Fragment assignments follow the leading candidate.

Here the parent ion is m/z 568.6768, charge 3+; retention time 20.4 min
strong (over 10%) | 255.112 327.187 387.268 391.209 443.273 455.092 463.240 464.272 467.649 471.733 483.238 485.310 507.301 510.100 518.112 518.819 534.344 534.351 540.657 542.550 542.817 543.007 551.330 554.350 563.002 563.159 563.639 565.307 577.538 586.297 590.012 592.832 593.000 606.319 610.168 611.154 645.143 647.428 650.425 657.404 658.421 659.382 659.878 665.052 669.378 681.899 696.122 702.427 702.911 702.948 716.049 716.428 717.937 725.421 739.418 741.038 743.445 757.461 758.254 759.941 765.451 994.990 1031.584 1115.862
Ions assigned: y3 387.27; b3 391.21; b7++ 443.27; y4 534.34; prec-NH3+++ 563.00; y5 647.43; y11++ 657.40; b11++ 659.38; b11++ 13C 659.88; b6 757.46; b13++ 765.45
Suggested sequence: AYRPIRKGDIFLVR (confidence 99%)
Calculated monoisotopic mass: 1702.9995 Da | Mass error: +5.3 ppm | Explained intensity: 24% | Cleavages seen: 7 of 13 | Taxon: Mus musculus | Precursor neutral mass: 1703.009 Da

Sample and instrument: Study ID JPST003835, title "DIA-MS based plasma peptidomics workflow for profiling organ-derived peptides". Source species: Mus musculus. Sample conditions: material: liver; extract: endogenous peptide extract. The peptides under study were measured in the absence of a protease digestion step. Instrument of acquisition: timsTOF HT.